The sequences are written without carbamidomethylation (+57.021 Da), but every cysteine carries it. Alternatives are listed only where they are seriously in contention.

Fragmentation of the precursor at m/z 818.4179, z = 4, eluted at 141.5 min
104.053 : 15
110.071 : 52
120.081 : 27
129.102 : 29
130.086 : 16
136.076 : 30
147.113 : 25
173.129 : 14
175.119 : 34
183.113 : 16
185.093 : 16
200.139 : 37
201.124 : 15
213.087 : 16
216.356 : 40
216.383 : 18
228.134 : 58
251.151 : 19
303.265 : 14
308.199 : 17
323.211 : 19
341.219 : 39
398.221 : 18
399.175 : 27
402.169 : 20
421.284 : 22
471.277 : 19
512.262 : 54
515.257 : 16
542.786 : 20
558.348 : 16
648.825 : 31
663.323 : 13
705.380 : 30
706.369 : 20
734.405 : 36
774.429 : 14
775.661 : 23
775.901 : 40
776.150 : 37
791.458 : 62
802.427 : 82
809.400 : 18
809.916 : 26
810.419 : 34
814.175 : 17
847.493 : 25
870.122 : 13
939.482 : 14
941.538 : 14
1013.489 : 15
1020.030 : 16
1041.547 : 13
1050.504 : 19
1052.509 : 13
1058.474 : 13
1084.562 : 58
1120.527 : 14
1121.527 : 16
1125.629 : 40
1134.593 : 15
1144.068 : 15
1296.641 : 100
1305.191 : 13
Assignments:
ion	m/z
M immonium	104.053
H immonium	110.071
y1-18	129.102
y1-17	130.086
y1	147.113
y4-17^2+	201.124
y5-18^2+	251.151
b7	663.323
y7	734.405
parent-17^4+	814.175
y8	847.493
y24^3+	870.122
y19^2+	1020.030
b20-17^2+	1050.504
b22^2+	1144.068
Possible sequences:
* GNPGLHSPMLDLDNDTRPSVLGHLSQTASLK 60%
Precursor neutral mass: 3269.642 Da

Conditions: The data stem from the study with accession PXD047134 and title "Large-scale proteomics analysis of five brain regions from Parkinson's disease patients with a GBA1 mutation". The sample was sourced from Homo sapiens. Conditions of this sample: material: brain tissue; clinical group: idiopathic Parkinson's disease. Digested with trypsin. Data were collected with HCD fragmentation on Q Exactive HF.